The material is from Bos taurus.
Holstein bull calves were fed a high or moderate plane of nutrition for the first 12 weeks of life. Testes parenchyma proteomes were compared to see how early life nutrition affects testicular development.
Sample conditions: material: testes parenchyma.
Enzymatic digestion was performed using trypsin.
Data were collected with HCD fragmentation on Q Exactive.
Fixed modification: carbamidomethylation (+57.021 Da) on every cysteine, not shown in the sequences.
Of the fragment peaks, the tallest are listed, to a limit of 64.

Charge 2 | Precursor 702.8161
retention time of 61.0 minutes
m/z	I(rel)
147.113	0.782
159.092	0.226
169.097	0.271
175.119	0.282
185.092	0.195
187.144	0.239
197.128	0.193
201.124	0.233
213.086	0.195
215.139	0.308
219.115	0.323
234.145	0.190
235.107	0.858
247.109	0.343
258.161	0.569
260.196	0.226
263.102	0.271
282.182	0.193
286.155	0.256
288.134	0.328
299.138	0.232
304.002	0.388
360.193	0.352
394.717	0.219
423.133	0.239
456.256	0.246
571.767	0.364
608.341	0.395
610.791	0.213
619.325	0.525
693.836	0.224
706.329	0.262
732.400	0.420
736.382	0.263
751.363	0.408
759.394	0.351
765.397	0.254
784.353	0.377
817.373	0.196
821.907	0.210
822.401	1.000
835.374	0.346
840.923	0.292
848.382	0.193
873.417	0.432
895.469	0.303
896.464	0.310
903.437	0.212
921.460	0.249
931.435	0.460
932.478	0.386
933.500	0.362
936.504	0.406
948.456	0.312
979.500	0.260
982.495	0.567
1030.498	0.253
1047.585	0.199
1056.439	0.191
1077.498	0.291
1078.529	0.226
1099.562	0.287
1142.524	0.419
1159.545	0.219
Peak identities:
y1: 147.113
y4: 456.256
y5: 619.325
y6: 732.400
y7: 895.469
y8: 982.495
y9: 1142.524
y9^2: 571.767
b2: 263.102
b3: 423.133
y2-NH3: 201.124
a2: 235.107
Suggested sequence: DFCSYIYTHAK, probability 99%
Mods: only the fixed ones; Calculated monoisotopic mass: 1403.6180 Da; Matched intensity: 25%